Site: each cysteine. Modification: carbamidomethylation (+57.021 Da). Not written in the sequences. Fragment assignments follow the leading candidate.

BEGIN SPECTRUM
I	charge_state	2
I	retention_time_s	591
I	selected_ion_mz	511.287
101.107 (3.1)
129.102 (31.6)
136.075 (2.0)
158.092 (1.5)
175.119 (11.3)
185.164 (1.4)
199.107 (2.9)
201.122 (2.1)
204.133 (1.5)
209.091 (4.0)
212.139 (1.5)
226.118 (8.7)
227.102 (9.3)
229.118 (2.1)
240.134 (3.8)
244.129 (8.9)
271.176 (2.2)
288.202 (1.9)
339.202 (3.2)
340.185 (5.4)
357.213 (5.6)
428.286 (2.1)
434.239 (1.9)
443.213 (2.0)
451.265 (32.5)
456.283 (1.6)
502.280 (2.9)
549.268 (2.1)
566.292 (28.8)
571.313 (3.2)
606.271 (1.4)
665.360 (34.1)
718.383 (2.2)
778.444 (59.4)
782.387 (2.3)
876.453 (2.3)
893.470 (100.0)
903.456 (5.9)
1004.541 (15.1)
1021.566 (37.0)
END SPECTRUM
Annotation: y1 +R = 175.119 | y2 +L = 288.202 | y3 +Y = 451.265 | y4 +D = 566.292 | y5 +V = 665.360 | y6 +L = 778.444 | y7 +D = 893.470 | b2 +KD = 244.129 | b3 +L = 357.213 | b4 +V = 456.283 | b5 +D = 571.313 | y1-NH3 = 158.092 | y2-NH3 = 271.176 | y3-NH3 = 434.239 | y4-NH3 = 549.268 | b2-H2O = 226.118 | b2-NH3 = 227.102 | b3-H2O = 339.202 | b3-NH3 = 340.185 | a1 = 101.107 | a4 = 428.286 | parent-H2O²⁺ = 502.280 | parent = 1021.566 | internal DL-CO = 201.122 | internal DL = 229.118 | internal DLVD = 443.213 | imm. Y = 136.075
Assignment: KDLVDYLR (0.99)
Molecular formula: C46H76N12O14; Theoretical neutral mass: 1020.5604 Da; Cleavages seen: 7 of 7; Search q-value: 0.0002

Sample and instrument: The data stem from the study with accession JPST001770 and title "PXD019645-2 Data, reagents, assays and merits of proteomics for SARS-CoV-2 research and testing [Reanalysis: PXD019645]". Cleavage enzyme: trypsin. Run on Orbitrap Fusion Lumos.